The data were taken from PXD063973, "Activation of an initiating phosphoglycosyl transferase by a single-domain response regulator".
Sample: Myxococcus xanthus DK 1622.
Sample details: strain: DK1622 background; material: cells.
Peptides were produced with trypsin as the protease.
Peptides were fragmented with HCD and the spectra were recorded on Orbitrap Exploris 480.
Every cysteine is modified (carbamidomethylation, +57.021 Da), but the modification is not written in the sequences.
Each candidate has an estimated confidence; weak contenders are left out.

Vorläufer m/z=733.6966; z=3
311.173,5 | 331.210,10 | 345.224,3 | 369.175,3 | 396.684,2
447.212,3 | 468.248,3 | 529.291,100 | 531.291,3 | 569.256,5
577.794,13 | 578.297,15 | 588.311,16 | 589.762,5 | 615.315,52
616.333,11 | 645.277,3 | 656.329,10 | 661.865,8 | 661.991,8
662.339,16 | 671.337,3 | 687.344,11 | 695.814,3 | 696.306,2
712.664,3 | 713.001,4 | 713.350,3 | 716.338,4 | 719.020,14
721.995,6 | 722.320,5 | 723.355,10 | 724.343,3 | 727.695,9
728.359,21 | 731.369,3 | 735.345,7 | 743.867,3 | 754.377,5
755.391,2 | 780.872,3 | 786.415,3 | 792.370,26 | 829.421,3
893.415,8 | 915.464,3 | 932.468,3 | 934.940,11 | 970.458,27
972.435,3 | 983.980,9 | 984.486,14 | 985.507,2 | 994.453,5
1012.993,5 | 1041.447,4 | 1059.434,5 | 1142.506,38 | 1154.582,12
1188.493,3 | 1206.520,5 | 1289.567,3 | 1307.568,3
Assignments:
331.21,y3 +VGR
616.33,y6 +GVE
731.37,y7 +D
529.29,y10++ +GIR
615.32,y12++ +GD
723.36,y14++ +TD
780.87,y15++ +D
915.46,y17++ +LR
754.38,b7
970.46,b9 +TD
1142.51,b11 +GD
792.37,b15++
934.94,b18++ +GVE
984.49,b19++ +V
1012.99,b20++ +G
713.35,y7-H2O
1154.58,y11-H2O
577.79,y11-H2O++
578.30,y11-NH3++
983.98,y19-NH3++
311.17,b6-H2O++
727.70,precursor-H2O+++
Peptide matches:
#1 TNPGLRDTDGDGIRDGVEVGR	0.99
Modifications: none
Calculated mass: 2198.0676 Da
Precursor mass error: +0.2 ppm
Intensity explained: 63%
Bond coverage: 10 of 20
Source protein: Lipoprotein (MXAN_0962, Q1DDQ0)
Location: 105-125
Taxon: Myxococcus xanthus
Order not fixed by the main ion series: T1-G4, L5-R6, T8-D9, G10-D11, G12-R14, G16-E18
Likely interfering peptide: LYQEHGEDSFTTGM[Oxidation]GGEAVR, 3+, precursor 733.99. Ions: y3 345.22, y5 531.29, y6 588.31, y7 735.35, y9 893.42, b9 1059.43